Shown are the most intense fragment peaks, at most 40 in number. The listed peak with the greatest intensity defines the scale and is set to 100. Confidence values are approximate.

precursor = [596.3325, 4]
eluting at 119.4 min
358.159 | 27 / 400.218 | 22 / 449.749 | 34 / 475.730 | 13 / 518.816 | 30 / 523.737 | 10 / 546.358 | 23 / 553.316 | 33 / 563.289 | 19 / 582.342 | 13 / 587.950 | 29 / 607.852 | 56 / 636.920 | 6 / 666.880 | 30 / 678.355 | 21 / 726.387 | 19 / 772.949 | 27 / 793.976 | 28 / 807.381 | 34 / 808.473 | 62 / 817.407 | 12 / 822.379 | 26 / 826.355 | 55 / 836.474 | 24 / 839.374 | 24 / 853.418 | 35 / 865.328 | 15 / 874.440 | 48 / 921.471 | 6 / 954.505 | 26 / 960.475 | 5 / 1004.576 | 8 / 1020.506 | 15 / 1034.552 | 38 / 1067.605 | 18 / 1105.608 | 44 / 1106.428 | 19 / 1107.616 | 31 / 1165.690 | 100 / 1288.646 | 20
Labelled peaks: 553.316 y9²⁺; 666.880 y11²⁺; 678.355 b6-NH3; 808.473 b7; 921.471 y7; 1034.552 y8; 1105.608 y9
Leading candidate: KRPNQALLENIALYLTHM[+15.9949]LK
Assignment confidence: 90%
Formula: C107H180N30O29S
Share of listed intensity explained: 21%
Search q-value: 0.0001
Protein match: Cysteine--tRNA ligase, cytoplasmic (CARS1, P49589)
Order not shown by the fragments: K1-L7, L8-E9, N10-I11, Y14-K20

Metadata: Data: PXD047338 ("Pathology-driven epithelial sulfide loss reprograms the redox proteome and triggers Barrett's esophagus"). The sample was taken from Homo sapiens. Recorded for this sample: material: esophageal biopsy. Digest: trypsin. MS/MS acquired on timsTOF Pro 2.